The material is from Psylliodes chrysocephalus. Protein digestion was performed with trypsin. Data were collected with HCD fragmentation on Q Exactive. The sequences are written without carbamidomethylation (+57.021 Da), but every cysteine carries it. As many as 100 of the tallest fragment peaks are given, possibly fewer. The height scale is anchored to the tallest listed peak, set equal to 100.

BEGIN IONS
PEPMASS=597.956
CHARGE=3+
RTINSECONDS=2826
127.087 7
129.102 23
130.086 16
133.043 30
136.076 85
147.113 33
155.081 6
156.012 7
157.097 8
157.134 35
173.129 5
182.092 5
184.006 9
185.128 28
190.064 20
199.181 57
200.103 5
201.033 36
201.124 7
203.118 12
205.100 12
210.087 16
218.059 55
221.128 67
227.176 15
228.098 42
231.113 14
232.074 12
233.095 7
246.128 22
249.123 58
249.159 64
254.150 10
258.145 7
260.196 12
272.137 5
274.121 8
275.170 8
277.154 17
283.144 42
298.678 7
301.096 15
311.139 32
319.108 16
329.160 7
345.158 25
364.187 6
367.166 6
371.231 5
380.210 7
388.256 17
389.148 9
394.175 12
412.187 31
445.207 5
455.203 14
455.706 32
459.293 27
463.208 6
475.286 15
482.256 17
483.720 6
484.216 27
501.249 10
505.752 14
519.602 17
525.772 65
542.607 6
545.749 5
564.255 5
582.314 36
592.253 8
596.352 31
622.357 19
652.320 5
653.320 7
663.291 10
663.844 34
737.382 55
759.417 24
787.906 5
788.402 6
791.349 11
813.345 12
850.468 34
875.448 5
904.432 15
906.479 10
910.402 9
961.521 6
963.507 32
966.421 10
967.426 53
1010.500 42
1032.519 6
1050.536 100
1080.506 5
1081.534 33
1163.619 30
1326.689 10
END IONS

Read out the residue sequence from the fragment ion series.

Precursor neutral mass is 1790.846 Da (m/z 597.956, charge state 3+).

Here is the y series, read from the C-terminus and starting from water plus a proton (19.018):
y1 147.113: +128.095 = K
y2 260.196: +113.083 = L/I
y3 388.256: +128.060 = Q
y4 459.293: +71.037 = A
y5 596.352: +137.059 = H
y6 759.417: +163.065 = Y
y7 906.479: +147.062 = F
y8 963.507: +57.028 = G
y9 1050.536: +87.029 = S
y10 1163.619: +113.083 = L/I
y11 1326.689: +163.070 = Y
Whole peptide (MH+) minus the last y ion: 465.16 = a gap, not read here

b series, N-terminal residue first, counted from a proton (1.007):
b2 218.059: +217.052 = tentatively C(+57.02) + G, order unknown
b3 319.108: +101.049 = T

From b 319.108, y 1326.689 and the neutral mass: 147.06 = F

Sequence with mass gaps: <217.052>TFYLSGFYHAQLK. L stands for leucine or isoleucine, which have the same mass.

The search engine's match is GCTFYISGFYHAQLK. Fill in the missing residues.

GC(cam) weighs 217.052, for the gap of 217.052.
Total: 1790.845 Da calculated, 1790.846 Da from the precursor.

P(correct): 99%
Annotation:
y(9)+: 1050.536
imm Y: 136.076
y(9)++: 525.772
b(2)+: 218.059
y(12)++: 737.382
y(10)++: 582.314
y(11)++: 663.844
y(1)+: 147.113
y(8)+: 963.507
internal-TFY: 412.187
y(5)+: 596.352
y(10)+: 1163.619
imm C(cam): 133.043
y(4)+: 459.293
y(6)+: 759.417
y(1)-H2O+: 129.102
a(2)+: 190.064
y(8)++: 482.256
y(3)+: 388.256
y(1)-NH3+: 130.086
b(3)+: 319.108
b(3)-H2O+: 301.096
y(2)+: 260.196
internal-TFY-H2O: 394.175
y(11)+: 1326.689
y(7)+: 906.479
y(6)++: 380.210
internal-ISG: 258.145
y(5)++: 298.678
y(13)++ 13C: 788.402
y(9)-H2O+: 1032.519
internal-YIS: 364.187
y(3)-NH3+: 371.231
y(13)++: 787.906
Probably mixed in: IACLDFSLQK (2+), giving b(2)+ 185.128, y(2)+ 275.170, b(3)+ 345.158, y(4)+ 475.286, y(5)+ 622.357, y(7)+ 850.468, y(8)+ 1010.500, y(9)+ 1081.534